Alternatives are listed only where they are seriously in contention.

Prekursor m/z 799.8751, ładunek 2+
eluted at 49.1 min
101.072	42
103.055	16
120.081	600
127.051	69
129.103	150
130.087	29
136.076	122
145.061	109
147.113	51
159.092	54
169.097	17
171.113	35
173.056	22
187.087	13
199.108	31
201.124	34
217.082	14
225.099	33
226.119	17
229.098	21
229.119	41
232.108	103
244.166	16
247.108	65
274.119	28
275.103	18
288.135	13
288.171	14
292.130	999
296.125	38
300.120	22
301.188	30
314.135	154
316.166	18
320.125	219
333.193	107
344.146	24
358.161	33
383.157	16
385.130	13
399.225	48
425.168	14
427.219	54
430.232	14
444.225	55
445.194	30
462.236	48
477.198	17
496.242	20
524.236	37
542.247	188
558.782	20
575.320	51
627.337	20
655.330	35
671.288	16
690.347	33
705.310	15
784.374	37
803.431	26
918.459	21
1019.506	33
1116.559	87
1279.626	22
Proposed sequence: [Carbamidomethyl]-DFYPTDIDIEWK (prob. 80%) / D[Carbamidomethyl]FYPTDIDIEWK (prob. 10%)
The fragments leave the site open.
Fragment ions for the leading candidate: 147.11 [y1]; 333.19 [y2]; 462.24 [y3]; 575.32 [y4]; 690.35 [y5]; 803.43 [y6]; 918.46 [y7]; 1019.51 [y8]; 1116.56 [y9]; 558.78 [y9²⁺]; 1279.63 [y10]; 173.06 [b1]; 320.13 [b2]; 129.10 [y1-H2O]; 130.09 [y1-NH3]; 316.17 [y2-NH3]; 444.23 [y3-H2O]; 145.06 [a1]; 292.13 [a2]; 171.11 [internal-PT-CO]; 199.11 [internal-PT]; 201.12 [internal-DI-CO]; 217.08 [internal-TD]; 229.12 [internal-DI]; 296.13 [internal-PTD-H2O]; 314.14 [internal-PTD]; 344.15 [internal-DID]; 358.16 [internal-DIE]; 427.22 [internal-PTDI]; 445.19 [internal-TDID]; 477.20 [internal-YPTD]; 542.25 [internal-PTDID]; 655.33 [internal-PTDIDI]; 120.08 [imm F]; 136.08 [imm Y]; 159.09 [imm W]

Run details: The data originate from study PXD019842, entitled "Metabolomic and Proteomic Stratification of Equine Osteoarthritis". In terms of species, the sample is from Equus caballus. Sample conditions: material: synovial fluid; extract: native (no depletion). Digestion enzyme: trypsin. These spectra were measured on Q Exactive.